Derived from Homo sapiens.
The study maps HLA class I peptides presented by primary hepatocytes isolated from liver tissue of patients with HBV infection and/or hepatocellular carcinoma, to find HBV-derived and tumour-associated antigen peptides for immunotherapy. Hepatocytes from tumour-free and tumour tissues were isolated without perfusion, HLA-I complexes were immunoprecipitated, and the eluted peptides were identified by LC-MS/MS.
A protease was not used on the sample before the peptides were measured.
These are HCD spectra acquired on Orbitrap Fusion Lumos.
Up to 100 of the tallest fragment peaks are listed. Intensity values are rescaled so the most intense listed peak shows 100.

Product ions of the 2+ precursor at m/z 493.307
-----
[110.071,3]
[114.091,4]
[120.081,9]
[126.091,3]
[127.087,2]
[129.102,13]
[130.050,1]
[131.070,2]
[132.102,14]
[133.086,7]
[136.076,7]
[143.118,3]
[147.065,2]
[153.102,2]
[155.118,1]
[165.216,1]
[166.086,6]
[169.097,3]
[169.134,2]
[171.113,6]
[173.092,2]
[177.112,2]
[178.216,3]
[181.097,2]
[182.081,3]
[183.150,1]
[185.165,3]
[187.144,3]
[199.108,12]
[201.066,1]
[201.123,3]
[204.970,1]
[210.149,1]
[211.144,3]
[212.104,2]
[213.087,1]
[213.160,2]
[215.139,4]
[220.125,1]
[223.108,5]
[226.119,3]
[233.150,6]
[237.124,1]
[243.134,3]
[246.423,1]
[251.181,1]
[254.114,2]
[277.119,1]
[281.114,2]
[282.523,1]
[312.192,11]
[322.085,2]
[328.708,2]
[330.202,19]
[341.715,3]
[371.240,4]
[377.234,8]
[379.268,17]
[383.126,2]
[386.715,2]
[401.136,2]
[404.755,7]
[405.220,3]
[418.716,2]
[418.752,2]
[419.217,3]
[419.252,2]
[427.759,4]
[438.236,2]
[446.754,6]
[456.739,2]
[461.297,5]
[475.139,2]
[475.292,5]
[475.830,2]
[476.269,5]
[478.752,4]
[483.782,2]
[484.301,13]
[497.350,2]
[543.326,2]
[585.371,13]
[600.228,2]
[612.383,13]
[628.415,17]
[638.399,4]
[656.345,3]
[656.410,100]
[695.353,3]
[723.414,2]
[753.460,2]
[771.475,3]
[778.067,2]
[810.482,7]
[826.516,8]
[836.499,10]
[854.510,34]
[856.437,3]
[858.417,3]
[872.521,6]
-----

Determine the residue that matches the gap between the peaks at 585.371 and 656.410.
That is a gap of 71.039, so it matches alanine (A) (residue mass 71.037).

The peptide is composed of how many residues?
A total of 9 residues.

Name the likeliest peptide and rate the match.
ITRITAPTL
ID confidence: 99%

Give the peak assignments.
y1 +L	132.102
y2 +T	233.150
y3 +P	330.202
y7	771.475
y8 +T	872.521
b2 +IT	215.139
b3 +R	371.240
b5 +IT	585.371
b6 +A	656.410
b6^2+	328.708
b7 +P	753.460
b7^2+	377.234
b8 +T	854.510
b8^2+	427.759
y1-H2O	114.091
y3-H2O	312.192
b6-H2O	638.399
b8-H2O	836.499
b8-H2O^2+	418.752
a2	187.144
a6	628.415
a8	826.516
prec-H2O^2+	484.301
int AP	169.097
int PT-CO	171.113
int TA	173.092
int PT-H2O	181.097
int PT	199.108
b8-H2O^2+ iso1	419.252